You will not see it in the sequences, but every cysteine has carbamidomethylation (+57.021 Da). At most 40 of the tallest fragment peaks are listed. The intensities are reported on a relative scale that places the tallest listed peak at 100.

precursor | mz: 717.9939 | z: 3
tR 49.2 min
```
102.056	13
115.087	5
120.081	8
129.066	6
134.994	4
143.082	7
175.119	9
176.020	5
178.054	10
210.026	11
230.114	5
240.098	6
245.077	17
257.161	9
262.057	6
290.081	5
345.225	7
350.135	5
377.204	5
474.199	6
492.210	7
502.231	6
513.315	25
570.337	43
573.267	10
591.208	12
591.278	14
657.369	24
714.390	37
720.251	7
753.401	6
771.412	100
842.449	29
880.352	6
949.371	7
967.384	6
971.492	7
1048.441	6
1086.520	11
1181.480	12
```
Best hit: AASFDVCESVDEAGGSGPAGLR (high)
Mods: only the fixed ones
Formula: C88H138N26O35S
Error: +2.8 ppm
Cleavages seen: 16 of 21
From protein: Rho-related BTB domain-containing protein 2 (RHOBTB2, Q9BYZ6)
Protein positions: 342-363
Peak assignments:
```
102.056	13 (immonium E)
115.087	5 (a2)
120.081	8 (immonium F)
129.066	6 (int AG)
134.994	4 (unassigned)
143.082	7 (b2)
175.119	9 (y1)
176.020	5 (unassigned)
178.054	10 (unassigned)
210.026	11 (unassigned)
230.114	5 (b3)
240.098	6 (unassigned)
245.077	17 (int DE)
257.161	9 (y5²⁺)
262.057	6 (unassigned)
290.081	5 (int CE)
345.225	7 (y3)
350.135	5 (int SFD)
377.204	5 (y9-H2O²⁺)
474.199	6 (b5-H2O)
492.210	7 (b5)
502.231	6 (unassigned)
513.315	25 (y5)
570.337	43 (y6)
573.267	10 (b6-H2O)
591.208	12 (unassigned)
591.278	14 (b6)
657.369	24 (y7)
714.390	37 (y8)
720.251	7 (unassigned)
753.401	6 (y9-H2O)
771.412	100 (y9)
842.449	29 (y10)
880.352	6 (b8)
949.371	7 (b9-H2O)
967.384	6 (b9)
971.492	7 (y11)
1048.441	6 (b10-H2O)
1086.520	11 (y12)
1181.480	12 (b11)
```

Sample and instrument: The sample under study is from Homo sapiens. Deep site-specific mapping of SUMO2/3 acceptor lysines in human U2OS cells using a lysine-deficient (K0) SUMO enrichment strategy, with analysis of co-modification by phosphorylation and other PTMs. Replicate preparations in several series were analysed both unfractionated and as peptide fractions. Recorded for this sample: strain: U2OS; material: cells; method: Q Exactive HF; fraction: F2. Cleaved with trypsin. Fragmentation | HCD.